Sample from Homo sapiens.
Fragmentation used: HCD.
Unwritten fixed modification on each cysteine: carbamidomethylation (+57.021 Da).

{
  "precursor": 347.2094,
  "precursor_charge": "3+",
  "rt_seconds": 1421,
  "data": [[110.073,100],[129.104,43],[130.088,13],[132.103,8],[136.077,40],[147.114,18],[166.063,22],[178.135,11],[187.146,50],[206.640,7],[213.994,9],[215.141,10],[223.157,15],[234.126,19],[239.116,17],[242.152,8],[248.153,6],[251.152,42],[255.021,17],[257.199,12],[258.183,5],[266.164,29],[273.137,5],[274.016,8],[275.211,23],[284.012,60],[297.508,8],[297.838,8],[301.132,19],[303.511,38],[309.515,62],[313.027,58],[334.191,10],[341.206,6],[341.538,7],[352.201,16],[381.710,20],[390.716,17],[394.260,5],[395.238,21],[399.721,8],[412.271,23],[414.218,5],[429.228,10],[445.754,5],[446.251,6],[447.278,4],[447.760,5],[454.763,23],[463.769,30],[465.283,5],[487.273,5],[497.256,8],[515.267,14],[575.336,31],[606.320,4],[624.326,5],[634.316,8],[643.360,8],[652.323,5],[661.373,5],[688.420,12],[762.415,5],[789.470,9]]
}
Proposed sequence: LHTLYHKK
ID confidence: 99%
Alternative assignments: none
Chemical formula: C49H78N14O11; Calculated mass: 1038.5974 Da; Intensity explained: 54%; Backbone bonds with an ion: 7 of 7; Source protein: Golgi-associated PDZ and coiled-coil motif-containing protein (GOPC, Q9HD26); Measured neutral mass: 1038.606 Da
Peaks accounted for:
- 110.073: immonium H
- 129.104: y1-H2O
- 130.088: y1-NH3
- 136.077: immonium Y
- 147.114: y1
- 206.640: y3^2
- 223.157: a2
- 251.152: b2
- 257.199: y2-H2O
- 258.183: y2-NH3
- 275.211: y2
- 309.515: y7^3
- 334.191: b3-H2O
- 341.206: prec-H2O^3
- 341.538: prec-NH3^3
- 352.201: b3
- 394.260: y3-H2O
- 395.238: y6^2
- 412.271: y3
- 414.218: internal LYH
- 429.228: internal YHK
- 447.278: b4-H2O
- 454.763: y7-H2O^2
- 463.769: y7^2
- 465.283: b4
- 515.267: internal HTLY
- 575.336: y4
- 688.420: y5
- 789.470: y6